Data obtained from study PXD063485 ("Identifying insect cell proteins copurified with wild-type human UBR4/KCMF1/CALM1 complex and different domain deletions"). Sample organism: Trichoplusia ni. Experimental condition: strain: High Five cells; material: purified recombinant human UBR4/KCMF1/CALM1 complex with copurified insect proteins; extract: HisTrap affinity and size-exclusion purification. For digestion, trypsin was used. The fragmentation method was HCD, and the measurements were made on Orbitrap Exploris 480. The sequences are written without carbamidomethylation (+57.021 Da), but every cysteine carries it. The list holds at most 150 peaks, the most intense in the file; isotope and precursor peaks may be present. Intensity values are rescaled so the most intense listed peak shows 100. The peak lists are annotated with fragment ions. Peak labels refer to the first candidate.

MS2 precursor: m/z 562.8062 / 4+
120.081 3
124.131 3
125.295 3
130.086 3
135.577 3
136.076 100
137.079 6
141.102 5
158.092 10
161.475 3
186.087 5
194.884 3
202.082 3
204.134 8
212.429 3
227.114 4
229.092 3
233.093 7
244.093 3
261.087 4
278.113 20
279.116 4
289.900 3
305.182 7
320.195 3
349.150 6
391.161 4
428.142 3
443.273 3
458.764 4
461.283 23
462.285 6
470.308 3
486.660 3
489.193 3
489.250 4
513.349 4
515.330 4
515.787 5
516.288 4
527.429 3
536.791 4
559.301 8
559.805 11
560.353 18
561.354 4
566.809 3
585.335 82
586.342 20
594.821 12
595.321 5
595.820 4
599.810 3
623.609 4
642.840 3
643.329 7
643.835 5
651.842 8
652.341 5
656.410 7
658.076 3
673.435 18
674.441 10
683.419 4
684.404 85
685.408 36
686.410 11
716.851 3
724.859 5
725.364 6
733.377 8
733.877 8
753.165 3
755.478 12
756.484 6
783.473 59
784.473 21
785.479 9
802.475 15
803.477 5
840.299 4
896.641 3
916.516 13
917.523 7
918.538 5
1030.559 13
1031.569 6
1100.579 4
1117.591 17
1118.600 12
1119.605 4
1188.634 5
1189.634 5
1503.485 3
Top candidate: no peptide assigned